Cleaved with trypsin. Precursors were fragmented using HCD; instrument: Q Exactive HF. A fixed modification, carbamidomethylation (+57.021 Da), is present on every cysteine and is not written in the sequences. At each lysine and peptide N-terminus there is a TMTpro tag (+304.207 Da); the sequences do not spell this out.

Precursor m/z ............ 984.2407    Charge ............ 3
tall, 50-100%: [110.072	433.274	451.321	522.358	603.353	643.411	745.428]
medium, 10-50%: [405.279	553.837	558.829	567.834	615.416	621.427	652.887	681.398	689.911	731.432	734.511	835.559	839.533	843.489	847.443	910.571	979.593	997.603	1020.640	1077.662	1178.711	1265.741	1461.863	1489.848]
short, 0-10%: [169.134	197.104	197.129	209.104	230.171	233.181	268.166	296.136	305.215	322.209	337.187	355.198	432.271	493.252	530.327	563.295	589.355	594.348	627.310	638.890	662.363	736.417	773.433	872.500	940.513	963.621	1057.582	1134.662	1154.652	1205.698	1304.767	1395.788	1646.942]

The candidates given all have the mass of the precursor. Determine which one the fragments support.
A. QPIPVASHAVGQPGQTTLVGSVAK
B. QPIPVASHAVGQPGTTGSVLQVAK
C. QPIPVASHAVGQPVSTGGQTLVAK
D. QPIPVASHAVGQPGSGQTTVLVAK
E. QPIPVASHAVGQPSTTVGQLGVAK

Answer: C

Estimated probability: 99%
Explained peaks: 110.072 (Imm-H), 169.134 (int(PV-28)), 197.129 (int(PV)), 209.104 (int(HA)), 268.166 (int(PVA)), 296.136 (int(ASH)), 305.215 (intact tag), 355.198 (int(PVAS)), 405.279 (a1), 433.274 (b1), 451.321 (y1), 522.358 (y2), 530.327 (b2), 558.829 (b8-18^2), 563.295 (int(PVASHA)), 567.834 (b8^2), 594.348 (b9-18^2), 603.353 (b9^2), 615.416 (a3), 621.427 (y3), 643.411 (b3), 652.887 (b10^2), 681.398 (b11^2), 731.432 (y12^2), 734.511 (y4), 736.417 (b12-18^2), 745.428 (b12^2), 835.559 (y5), 839.533 (b5), 843.489 (b14^2), 910.571 (b6), 963.621 (y6), 979.593 (b7-18), 997.603 (b7), 1020.640 (y7), 1077.662 (y8), 1134.662 (b8), 1154.652 (y21^2), 1178.711 (y9), 1205.698 (b9), 1265.741 (y10), 1304.767 (b10), 1461.863 (y12), 1489.848 (b12), 1646.942 (y14)